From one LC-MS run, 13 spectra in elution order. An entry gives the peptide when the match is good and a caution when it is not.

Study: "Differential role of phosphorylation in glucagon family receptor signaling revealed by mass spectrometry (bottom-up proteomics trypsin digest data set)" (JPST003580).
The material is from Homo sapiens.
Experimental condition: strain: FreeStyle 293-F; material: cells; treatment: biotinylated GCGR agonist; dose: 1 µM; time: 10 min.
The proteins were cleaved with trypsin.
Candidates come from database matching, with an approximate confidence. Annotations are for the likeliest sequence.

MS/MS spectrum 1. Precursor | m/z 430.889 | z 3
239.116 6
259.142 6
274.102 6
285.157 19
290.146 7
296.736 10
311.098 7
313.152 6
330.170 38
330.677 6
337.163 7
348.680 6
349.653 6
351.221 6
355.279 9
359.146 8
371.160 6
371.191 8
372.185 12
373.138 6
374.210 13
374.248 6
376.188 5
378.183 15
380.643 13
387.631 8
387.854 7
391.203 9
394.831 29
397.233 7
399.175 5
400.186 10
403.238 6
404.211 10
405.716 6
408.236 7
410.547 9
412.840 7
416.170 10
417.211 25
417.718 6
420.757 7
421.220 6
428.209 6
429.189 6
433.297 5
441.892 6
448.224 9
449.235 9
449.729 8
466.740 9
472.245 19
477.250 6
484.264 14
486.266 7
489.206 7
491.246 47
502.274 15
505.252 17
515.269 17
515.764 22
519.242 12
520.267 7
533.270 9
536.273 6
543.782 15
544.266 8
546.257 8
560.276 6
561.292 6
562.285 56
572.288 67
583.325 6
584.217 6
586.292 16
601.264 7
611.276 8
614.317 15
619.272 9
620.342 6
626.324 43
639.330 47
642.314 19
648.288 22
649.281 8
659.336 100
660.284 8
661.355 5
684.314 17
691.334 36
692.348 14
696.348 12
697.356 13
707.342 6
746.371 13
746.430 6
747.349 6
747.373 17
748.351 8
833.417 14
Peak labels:
348.680 → y5 2+
374.210 → y3
417.211 → y6 2+
466.740 → y7 2+
484.264 → y4-H2O
502.274 → y4
515.269 → y8 2+
543.782 → y9 2+
572.288 → y10 2+
696.348 → y5
833.417 → y6
Candidate peptides: {"FGGPVHH[+57.0215]QAQR": "long shot, 20%", "FGGPVH[+57.0215]HQAQR": "long shot, 20%", "another sequence or form": "toss-up, 60%"}

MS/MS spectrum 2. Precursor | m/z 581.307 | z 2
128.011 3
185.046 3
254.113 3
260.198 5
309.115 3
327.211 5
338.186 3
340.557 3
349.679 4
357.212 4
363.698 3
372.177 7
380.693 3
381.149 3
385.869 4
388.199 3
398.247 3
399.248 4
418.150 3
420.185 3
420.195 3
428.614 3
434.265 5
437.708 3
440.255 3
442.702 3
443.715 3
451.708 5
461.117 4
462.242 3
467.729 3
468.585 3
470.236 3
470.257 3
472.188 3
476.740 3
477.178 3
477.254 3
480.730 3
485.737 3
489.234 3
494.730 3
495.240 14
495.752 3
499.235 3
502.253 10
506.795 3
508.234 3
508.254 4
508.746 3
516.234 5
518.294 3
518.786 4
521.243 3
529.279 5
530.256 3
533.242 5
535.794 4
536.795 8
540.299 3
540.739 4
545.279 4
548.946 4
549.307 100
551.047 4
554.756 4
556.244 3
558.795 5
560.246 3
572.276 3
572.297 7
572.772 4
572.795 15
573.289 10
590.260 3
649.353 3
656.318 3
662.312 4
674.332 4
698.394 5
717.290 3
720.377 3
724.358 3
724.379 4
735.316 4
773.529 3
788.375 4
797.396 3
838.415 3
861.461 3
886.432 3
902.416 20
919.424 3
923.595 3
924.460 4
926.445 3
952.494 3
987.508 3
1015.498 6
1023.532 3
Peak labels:
260.198 → y2
327.211 → b2
357.212 → y3-NH3
398.247 → b3
442.702 → b7-H2O 2+
451.708 → b7 2+
508.254 → b8 2+
545.279 → b4
549.307 → precursor-CH4SO 2+
572.297 → precursor-H2O 2+
572.795 → precursor-NH3 2+
656.318 → b5-H2O
674.332 → b5
788.375 → b6
838.415 → b7-CH4SO
902.416 → b7
987.508 → a8
1015.498 → b8
Candidate peptides: {"[+57.0215]-RLAM[+15.9949]ENNIK": "toss-up, 55%", "another sequence or form": "toss-up, 45%"}

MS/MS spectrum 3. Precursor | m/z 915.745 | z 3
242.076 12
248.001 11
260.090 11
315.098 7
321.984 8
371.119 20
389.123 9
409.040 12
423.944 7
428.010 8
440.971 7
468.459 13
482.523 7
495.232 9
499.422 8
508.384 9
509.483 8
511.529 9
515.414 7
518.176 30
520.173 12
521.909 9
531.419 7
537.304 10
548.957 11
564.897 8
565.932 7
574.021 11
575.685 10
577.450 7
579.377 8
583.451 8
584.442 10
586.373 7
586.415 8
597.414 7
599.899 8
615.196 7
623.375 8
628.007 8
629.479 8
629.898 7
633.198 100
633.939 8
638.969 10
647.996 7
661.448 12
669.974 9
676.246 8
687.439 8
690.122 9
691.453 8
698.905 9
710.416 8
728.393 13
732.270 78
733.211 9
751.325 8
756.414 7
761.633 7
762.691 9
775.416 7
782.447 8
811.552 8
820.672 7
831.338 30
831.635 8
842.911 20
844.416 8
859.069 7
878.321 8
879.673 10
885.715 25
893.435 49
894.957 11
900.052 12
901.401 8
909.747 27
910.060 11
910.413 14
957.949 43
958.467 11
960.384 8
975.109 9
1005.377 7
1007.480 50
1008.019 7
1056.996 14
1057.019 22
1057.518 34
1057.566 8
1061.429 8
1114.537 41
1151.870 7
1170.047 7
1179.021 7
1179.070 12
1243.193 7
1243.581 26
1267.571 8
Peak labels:
242.076 → b2-H2O
260.090 → b2
371.119 → b3-H2O
389.123 → b3
518.176 → b4
842.911 → y15 2+
909.747 → precursor-H2O 3+
910.060 → precursor-NH3 3+
910.413 → y8
1061.429 → b8
1114.537 → y19 2+
1170.047 → y20-H2O 2+
1179.070 → y20 2+
1243.581 → y21 2+
Candidate peptides: {"[+57.0215]-SDEEC[+57.0215]RQVYPGKITDNM[+15.9949]LC[+57.0215]AGTK": "long shot, 30%", "another sequence or form": "likely, 70%"}

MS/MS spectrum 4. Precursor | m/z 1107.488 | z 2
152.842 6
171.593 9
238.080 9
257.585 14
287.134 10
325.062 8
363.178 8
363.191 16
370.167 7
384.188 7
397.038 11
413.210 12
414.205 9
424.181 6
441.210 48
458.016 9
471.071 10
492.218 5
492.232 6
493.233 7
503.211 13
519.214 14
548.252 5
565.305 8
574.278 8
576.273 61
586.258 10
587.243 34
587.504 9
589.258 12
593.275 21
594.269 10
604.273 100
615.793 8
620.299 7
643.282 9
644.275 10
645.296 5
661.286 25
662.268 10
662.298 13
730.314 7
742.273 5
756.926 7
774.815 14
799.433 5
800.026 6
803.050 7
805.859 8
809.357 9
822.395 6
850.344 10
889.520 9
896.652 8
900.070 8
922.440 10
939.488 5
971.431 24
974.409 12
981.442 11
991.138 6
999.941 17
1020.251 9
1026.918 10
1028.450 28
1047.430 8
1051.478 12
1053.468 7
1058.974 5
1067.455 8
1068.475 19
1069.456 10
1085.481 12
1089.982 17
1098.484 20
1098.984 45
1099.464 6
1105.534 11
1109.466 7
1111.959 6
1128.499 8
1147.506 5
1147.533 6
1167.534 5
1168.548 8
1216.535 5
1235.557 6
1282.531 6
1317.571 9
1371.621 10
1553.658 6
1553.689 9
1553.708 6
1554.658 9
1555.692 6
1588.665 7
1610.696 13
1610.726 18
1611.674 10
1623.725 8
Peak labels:
363.191 → y3
370.167 → b4
441.210 → b5
492.232 → y4
586.258 → b6-H2O
593.275 → y5
604.273 → b6
643.282 → b7-H2O
661.286 → b7
805.859 → y16 2+
809.357 → y7
971.431 → y19 2+
981.442 → y9
999.941 → y20 2+
1028.450 → y21 2+
1047.430 → b11
1068.475 → y10
1098.484 → precursor-H2O 2+
1098.984 → precursor-NH3 2+
1128.499 → b12-H2O
1167.534 → y11
1168.548 → y11 13C
1553.689 → y15
1610.696 → y16
Candidate peptides: {"[+57.0215]-TGGPAYGPSSDVSTASETESEK": "likely, 80%", "another sequence or form": "long shot, 20%"}

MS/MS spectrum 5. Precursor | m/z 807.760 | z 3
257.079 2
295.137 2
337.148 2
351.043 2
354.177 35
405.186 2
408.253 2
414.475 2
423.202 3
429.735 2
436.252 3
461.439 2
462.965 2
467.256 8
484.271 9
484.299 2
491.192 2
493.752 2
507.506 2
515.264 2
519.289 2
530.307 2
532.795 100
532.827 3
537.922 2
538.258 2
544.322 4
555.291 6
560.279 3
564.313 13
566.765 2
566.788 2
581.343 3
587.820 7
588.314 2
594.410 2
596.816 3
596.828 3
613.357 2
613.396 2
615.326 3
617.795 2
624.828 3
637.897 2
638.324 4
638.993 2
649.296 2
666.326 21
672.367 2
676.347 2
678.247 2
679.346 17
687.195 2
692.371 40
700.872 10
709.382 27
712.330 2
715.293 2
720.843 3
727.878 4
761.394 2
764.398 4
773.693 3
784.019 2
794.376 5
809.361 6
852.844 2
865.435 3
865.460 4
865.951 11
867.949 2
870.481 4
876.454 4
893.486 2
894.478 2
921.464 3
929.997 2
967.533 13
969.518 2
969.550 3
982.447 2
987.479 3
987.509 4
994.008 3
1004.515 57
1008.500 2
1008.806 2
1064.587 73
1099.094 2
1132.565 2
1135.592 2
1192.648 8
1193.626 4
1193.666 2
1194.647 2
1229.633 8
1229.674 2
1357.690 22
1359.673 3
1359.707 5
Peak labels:
354.177 → internal QQP
436.252 → b4
484.271 → y9 2+
532.795 → y10 2+
544.322 → y5
564.313 → b5
587.820 → y11-H2O 2+
588.314 → y11-NH3 2+
596.828 → y11 2+
666.326 → internal PSQPQQ
692.371 → b6
700.872 → y13-NH3 2+
709.382 → y13 2+
764.398 → y14-H2O 2+
865.460 → y16 2+
870.481 → y8
876.454 → b8
967.533 → y9
987.479 → b9-NH3
1004.515 → b9
1064.587 → y10
1192.648 → y11
1229.633 → b11
1357.690 → b12
Candidate peptides: {"PQPLQQPSQPQQPPPTQQAVAR": "near certain, 99%"}
Molecular formula: C105H169N33O33 | Calculated monoisotopic mass: 2420.2561 Da | Intensity explained: 69% | Taxon: Homo sapiens | Residues the ladder does not order: P1-L4, P7-S8, P10-Q11, P15-Q17, Q18-R22

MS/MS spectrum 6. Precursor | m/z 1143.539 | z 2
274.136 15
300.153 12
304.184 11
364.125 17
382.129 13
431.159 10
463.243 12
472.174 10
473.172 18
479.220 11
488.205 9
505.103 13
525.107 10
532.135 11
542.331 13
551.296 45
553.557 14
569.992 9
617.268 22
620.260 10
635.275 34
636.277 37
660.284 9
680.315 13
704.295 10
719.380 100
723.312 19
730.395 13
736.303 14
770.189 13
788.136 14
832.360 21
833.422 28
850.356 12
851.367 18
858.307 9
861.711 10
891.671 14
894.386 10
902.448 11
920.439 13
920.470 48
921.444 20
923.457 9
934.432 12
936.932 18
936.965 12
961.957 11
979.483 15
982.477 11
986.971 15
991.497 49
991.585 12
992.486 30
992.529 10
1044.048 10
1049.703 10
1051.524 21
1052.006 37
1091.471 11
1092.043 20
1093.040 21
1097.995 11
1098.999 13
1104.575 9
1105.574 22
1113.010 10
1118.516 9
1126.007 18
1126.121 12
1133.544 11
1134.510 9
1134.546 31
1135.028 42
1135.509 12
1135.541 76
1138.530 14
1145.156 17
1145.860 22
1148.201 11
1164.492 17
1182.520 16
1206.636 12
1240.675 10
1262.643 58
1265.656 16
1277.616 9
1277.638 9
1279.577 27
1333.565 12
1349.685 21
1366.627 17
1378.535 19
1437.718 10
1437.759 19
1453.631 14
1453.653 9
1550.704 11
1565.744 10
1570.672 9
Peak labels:
488.205 → b6
551.296 → y4
617.268 → b7-H2O
635.275 → b7
704.295 → b8-H2O
719.380 → y6
832.360 → b9-H2O
833.422 → y7
850.356 → b9
902.448 → y8-H2O
920.470 → y8
991.497 → y9
1104.575 → y10
1134.546 → precursor-H2O 2+
1135.028 → precursor-NH3 2+
1164.492 → b13-H2O
1182.520 → b13
1262.643 → y12
1349.685 → y13
1366.627 → b15
1453.653 → b16
Candidate peptides: {"[+57.0215]-GAGSSAFSQSSGTLASNPATFQR": "toss-up, 45%", "another sequence or form": "toss-up, 55%"}

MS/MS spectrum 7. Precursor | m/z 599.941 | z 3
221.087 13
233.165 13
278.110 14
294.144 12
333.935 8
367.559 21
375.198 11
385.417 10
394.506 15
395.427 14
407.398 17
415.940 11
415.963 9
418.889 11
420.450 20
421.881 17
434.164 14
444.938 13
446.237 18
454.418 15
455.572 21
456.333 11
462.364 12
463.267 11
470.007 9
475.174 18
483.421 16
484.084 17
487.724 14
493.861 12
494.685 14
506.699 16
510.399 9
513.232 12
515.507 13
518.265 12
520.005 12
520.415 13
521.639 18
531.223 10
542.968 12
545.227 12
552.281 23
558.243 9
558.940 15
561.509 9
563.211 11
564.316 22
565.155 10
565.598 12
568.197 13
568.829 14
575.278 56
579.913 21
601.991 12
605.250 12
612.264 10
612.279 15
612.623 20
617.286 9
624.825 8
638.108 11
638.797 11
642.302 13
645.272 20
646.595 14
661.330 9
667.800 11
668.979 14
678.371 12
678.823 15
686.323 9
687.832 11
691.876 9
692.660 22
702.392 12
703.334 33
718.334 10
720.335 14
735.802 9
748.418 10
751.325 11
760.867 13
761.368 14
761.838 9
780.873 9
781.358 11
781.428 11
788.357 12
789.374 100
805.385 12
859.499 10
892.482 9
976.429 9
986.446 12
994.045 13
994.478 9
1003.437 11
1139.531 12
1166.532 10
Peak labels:
278.110 → b3
375.198 → y3
446.237 → y4
558.243 → y5-NH3
575.278 → y5
612.279 → b10 2+
667.800 → b11-H2O 2+
678.823 → y11-NH3 2+
686.323 → y6-NH3
703.334 → y6
718.334 → b6
760.867 → y12 2+
761.368 → y12 2+ 13C
780.873 → y13-NH3 2+
789.374 → y13 2+
976.429 → b8-H2O
Candidate peptides: {"GYGFVH[+57.0215]FETQEAAER": "likely, 65%", "another sequence or form": "long shot, 35%"}

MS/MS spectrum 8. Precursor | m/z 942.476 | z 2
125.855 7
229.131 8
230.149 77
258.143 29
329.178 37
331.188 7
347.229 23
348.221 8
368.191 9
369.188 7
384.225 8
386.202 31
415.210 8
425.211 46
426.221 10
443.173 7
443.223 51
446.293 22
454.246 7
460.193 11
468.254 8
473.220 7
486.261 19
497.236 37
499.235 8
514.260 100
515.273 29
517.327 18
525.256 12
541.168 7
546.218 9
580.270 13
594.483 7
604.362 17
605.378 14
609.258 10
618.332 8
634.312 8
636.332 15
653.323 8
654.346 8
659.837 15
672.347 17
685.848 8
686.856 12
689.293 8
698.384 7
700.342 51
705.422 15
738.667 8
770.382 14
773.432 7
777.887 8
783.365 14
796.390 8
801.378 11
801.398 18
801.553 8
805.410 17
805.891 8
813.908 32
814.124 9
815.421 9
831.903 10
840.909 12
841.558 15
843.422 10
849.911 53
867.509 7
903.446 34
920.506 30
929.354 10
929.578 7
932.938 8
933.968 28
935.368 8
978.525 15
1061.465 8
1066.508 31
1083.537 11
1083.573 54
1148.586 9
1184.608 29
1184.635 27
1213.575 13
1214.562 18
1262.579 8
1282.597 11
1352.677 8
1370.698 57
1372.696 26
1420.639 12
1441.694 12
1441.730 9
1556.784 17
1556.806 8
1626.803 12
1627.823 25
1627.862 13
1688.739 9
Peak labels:
230.149 → a2
258.143 → b2
329.178 → b3
347.229 → y3
368.191 → b4-H2O
386.202 → b4
425.211 → b5-H2O
443.223 → b5
446.293 → y4
486.261 → a6
514.260 → b6
517.327 → y5
604.362 → y6
672.347 → a7
685.848 → y12 2+
700.342 → b7
705.422 → y7
783.365 → b8-H2O
801.398 → b8
805.410 → y16-NH3 2+
813.908 → y16 2+
920.506 → y9
933.968 → precursor-NH3 2+
1061.465 → b10-NH3
1083.573 → y10
1184.608 → y11
1262.579 → b12-H2O
1352.677 → y12-H2O
1370.698 → y12
1420.639 → b14-H2O
1441.730 → y13
1626.803 → y16
Candidate peptides: {"[+57.0215]-TVAGGAWTYNTTSAVTVK": "toss-up, 60%", "another sequence or form": "toss-up, 40%"}

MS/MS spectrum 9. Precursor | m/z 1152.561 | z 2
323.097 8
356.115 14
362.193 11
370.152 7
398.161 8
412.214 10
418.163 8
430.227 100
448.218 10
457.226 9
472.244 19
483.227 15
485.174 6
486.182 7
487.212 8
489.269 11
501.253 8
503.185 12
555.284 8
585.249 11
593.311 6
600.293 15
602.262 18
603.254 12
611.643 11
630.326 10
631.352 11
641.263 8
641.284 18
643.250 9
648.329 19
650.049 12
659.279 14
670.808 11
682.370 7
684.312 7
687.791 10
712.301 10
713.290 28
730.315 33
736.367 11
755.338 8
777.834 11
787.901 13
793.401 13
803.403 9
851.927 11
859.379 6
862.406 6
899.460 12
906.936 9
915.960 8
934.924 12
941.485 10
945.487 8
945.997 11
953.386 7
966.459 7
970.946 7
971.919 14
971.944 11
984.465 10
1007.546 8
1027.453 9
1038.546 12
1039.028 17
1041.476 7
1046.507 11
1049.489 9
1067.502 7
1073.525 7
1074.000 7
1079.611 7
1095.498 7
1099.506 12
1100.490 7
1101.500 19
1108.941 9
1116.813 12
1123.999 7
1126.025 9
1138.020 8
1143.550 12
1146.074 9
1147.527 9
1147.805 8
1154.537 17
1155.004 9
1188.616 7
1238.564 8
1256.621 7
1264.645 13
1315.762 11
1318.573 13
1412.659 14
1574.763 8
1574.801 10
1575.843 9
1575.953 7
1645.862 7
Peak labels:
412.214 → y4-H2O
430.227 → y4
485.174 → b4-H2O
503.185 → b4
602.262 → b5
641.263 → b6-H2O
659.279 → b6
682.370 → y12 2+
712.301 → b7-H2O
730.315 → b7
787.901 → y15 2+
793.401 → y7
851.927 → y17 2+
1007.546 → y9
1143.550 → precursor-H2O 2+
1264.645 → y11
1574.801 → y15
1645.862 → y16
Candidate peptides: {"[+57.0215]-GDWSVGAPGGVQEITYTVPADK": "long shot, 35%", "another sequence or form": "likely, 65%"}

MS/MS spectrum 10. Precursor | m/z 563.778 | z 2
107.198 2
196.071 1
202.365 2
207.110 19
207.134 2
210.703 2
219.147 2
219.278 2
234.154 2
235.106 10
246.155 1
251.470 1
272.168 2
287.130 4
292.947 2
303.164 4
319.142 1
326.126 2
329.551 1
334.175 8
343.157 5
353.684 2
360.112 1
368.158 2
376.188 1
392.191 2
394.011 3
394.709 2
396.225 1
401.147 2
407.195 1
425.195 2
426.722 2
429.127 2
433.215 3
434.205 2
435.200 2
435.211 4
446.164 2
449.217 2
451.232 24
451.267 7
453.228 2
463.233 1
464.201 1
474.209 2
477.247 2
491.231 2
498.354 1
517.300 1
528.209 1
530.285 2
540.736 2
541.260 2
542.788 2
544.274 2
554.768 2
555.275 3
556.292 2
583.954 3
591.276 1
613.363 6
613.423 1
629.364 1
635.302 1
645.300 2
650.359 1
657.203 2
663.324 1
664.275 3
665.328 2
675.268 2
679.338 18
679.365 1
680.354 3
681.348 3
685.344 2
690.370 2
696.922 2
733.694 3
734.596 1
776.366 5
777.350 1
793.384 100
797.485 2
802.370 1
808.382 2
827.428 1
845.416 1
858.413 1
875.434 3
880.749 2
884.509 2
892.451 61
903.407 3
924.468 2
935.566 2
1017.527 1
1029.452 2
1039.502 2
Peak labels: none made
Candidate peptides: unidentified

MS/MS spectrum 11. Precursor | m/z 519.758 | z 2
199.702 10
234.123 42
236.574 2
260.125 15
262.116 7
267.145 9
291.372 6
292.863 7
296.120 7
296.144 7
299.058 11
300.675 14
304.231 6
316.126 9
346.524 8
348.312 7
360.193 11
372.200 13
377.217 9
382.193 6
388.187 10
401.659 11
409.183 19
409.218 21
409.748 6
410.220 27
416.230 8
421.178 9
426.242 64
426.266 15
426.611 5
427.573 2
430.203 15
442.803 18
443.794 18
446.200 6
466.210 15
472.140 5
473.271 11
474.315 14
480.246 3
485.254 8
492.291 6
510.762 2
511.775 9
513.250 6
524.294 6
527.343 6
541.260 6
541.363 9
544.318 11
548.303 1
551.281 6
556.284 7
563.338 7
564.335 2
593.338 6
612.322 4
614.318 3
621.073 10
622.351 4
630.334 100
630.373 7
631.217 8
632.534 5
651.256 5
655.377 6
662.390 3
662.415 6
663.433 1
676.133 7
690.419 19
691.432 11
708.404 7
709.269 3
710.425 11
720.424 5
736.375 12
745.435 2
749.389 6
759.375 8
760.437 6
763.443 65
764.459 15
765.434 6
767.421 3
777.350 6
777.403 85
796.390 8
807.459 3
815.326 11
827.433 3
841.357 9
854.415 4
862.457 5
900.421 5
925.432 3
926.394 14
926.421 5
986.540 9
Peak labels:
234.123 → a2
262.116 → b2
409.183 → b3
409.218 → y4-NH3
426.242 → y4
466.210 → b4
510.762 → precursor-H2O 2+
556.284 → y5-NH3
630.334 → y6
777.403 → y7
Candidate peptides: {"[+57.0215]-GFFGFPGPR": "toss-up, 45%", "another sequence or form": "toss-up, 55%"}

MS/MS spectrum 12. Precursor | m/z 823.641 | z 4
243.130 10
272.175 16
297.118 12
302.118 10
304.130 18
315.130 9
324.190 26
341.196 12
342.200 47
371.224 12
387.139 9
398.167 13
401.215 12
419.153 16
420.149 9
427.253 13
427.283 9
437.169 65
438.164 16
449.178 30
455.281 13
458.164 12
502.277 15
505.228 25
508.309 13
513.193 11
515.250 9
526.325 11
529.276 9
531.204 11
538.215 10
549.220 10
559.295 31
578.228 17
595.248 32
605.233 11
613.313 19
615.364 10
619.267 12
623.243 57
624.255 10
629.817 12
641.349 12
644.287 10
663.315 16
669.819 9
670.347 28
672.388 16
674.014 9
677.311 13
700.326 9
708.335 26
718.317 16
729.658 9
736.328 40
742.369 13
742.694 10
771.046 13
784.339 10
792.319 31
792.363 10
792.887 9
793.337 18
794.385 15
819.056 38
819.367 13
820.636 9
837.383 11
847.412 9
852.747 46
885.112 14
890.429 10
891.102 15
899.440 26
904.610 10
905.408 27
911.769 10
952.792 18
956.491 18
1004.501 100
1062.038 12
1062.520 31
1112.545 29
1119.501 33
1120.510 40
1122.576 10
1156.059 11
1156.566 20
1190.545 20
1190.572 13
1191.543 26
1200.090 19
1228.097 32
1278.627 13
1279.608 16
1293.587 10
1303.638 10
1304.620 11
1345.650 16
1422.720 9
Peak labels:
304.130 → b3-H2O
341.196 → y2
401.215 → internal WLT
419.153 → b4-H2O
437.169 → b4
449.178 → internal FDW
529.276 → y9-NH3 2+
559.295 → y4
595.248 → a5
605.233 → b5-H2O
623.243 → b5
629.817 → y11 2+
672.388 → y5
708.335 → a6
718.317 → b6-H2O
736.328 → b6
771.046 → y21 3+
819.056 → y23 3+
819.367 → b7-H2O
837.383 → b7
852.747 → y24 3+
890.429 → y25 3+
899.440 → y16 2+
1004.501 → y18 2+
1062.038 → y19 2+
1112.545 → y20 2+
1156.059 → y21 2+
1156.566 → y21 2+ 13C
1190.572 → y22-H2O 2+
1228.097 → y23 2+
1278.627 → y24 2+
1345.650 → y12
Candidate peptides: {"SSFDWLTGSSTDPLVDHTSPSSDSLLFAH[+57.0215]K": "long shot, 35%", "another sequence or form": "likely, 65%"}

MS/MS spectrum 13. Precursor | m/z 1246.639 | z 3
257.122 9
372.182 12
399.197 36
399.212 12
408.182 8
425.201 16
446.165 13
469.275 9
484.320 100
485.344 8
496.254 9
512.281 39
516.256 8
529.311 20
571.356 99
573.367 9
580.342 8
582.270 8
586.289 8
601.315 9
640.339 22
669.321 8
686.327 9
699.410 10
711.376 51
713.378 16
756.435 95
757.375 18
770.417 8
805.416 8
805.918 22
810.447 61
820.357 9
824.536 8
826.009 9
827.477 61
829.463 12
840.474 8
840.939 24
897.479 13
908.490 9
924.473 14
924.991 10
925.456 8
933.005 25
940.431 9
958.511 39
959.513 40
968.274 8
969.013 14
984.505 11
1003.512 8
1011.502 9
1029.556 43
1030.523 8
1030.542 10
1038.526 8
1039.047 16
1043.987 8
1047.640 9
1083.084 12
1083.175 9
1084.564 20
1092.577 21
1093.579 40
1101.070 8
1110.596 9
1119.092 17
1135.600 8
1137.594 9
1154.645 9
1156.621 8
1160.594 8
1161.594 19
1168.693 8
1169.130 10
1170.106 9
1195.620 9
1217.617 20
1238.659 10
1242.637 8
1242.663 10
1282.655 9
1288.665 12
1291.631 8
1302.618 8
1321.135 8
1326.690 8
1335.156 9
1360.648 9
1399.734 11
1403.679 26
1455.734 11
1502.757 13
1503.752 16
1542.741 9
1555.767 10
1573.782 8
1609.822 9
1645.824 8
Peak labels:
257.122 → b2
399.197 → b4
484.320 → y4
512.281 → b5
571.356 → y5
640.339 → b6
699.410 → y6
711.376 → b7
756.435 → y7
810.447 → b8
827.477 → y8
924.473 → b9
958.511 → y9
959.513 → y9 13C
1029.556 → y10
1092.577 → b11-H2O
1093.579 → b11-NH3
1110.596 → b11
1137.594 → y36 3+
1160.594 → y11
1170.106 → y25-NH3 2+
1217.617 → y12
1238.659 → b12
1288.665 → y13
1403.679 → y14
1455.734 → y31-H2O 2+
1502.757 → y15
1503.752 → y15 13C
1555.767 → y16-H2O
1573.782 → y16
1609.822 → b16
Candidate peptides: {"[+57.0215]-AQAALQAVNSVQSGNLALAASAAAVDAGMAMAGQSPVLR": "likely, 75%", "another sequence or form": "long shot, 25%"}